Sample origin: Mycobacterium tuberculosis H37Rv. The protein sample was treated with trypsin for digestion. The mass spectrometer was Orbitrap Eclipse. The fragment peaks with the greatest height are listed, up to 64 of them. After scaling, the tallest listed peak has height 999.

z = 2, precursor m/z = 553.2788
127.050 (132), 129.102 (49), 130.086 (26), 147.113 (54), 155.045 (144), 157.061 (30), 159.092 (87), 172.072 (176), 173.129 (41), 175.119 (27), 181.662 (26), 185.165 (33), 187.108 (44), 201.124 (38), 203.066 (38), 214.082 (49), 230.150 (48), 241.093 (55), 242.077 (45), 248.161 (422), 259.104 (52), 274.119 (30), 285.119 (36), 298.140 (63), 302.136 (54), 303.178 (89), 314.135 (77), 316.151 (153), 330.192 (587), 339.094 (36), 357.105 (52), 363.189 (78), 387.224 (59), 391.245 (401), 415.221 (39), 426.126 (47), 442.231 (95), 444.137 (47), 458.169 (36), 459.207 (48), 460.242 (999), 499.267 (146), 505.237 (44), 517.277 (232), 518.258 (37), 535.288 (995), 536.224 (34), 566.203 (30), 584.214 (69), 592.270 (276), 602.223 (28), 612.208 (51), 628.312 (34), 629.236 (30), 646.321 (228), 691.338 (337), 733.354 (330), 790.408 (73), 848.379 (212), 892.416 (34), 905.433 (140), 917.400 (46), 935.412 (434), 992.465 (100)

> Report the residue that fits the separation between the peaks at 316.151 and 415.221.
The distance between the peaks is 99.070, which fits the residue mass of valine (V), 99.068.

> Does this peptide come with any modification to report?
None to report.

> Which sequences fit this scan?
  LSDVVSSDGAR 99%

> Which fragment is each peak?
691.338 y7+; 592.270 y6+; 316.151 b3+; 905.433 y9+; 992.465 y10+; 303.178 y3+; 790.408 y8+; 298.140 b3-H2O+; 387.224 a4+; 505.237 y5+; 173.129 a2+; 415.221 b4+; 201.124 b2+; 175.119 y1+
Likely also present: GNSDSWPDTK (2+, m/z 553.74): 147.113 y1+; 172.072 b2+; 248.161 y2+; 259.104 b3+; 363.189 y3+; 460.242 y4+; 646.321 y5+; 733.354 y6+; 848.379 y7+; 935.412 y8+